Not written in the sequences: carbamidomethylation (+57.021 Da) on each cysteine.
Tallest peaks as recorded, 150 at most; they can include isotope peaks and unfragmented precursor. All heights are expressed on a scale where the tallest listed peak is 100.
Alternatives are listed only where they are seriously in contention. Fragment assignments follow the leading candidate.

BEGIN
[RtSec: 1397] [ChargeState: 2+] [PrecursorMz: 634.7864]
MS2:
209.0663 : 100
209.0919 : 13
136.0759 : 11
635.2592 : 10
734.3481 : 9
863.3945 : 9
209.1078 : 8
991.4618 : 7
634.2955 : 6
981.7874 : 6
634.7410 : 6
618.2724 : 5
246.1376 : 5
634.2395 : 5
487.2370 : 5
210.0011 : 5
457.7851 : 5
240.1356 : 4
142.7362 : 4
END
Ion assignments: 136.08: imm Y, 734.35: y6, 863.39: y7, 991.46: y8, 487.24: y8-H2O²⁺
Candidate: YNQEFNNSPR
Confidence in the match: strong
Theoretical neutral mass: 1267.5582 Da
Precursor error: +0.1 ppm
Matched intensity: 18%
Bonds covered: 3 of 9
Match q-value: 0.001
From protein: Serine carboxypeptidase S10 family member 1 (DDB_G0291912, Q54DY7)
Residues: 357-366
Taxon: Dictyostelium discoideum
Precursor neutral mass: 1267.558 Da

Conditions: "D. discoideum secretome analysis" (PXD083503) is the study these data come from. The sample under study is from Dictyostelium discoideum. Cells starved 6 h at 50 million cells/mL in phosphate buffer-sorbitol with CaCl2; supernatant cleared by successive centrifugations and 0.22 µm filtration; proteins identified by ESI-LC-MS/MS on a Q Exactive. Digestion was done with trypsin. The peptides were measured on Q Exactive.